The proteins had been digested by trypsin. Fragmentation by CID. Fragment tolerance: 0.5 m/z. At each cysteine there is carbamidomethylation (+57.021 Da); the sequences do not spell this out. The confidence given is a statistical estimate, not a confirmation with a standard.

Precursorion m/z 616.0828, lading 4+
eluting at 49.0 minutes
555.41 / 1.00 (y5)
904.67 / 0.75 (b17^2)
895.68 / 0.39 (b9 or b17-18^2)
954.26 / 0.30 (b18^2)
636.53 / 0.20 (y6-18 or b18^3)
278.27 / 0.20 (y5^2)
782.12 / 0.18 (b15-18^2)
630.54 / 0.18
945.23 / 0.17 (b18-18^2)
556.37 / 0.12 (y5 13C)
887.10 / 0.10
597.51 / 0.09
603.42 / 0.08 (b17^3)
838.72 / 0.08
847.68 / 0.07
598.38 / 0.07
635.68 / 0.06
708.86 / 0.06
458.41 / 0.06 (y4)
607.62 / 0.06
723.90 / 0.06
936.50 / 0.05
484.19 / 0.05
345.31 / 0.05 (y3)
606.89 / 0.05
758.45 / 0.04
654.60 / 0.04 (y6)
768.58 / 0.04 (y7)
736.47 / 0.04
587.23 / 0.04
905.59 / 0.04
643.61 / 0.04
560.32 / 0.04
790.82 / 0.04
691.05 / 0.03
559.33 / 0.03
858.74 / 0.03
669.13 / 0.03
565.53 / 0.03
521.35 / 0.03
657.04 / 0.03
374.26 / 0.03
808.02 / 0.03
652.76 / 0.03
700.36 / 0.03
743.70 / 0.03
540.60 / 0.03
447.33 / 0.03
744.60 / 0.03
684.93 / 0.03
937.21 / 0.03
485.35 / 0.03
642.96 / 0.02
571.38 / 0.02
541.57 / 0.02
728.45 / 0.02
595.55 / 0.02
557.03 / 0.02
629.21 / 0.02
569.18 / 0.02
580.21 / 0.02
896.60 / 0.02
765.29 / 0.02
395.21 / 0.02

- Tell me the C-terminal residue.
  It is arginine (R).

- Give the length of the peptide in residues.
  The peptide is 23 residues long.

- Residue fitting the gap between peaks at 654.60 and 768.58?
  gap=113.98; residue=asparagine (N); residue mass=114.04

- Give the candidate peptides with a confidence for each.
  EYVFGKGGGDKLAEELNVPLLGR
P(correct): 0.99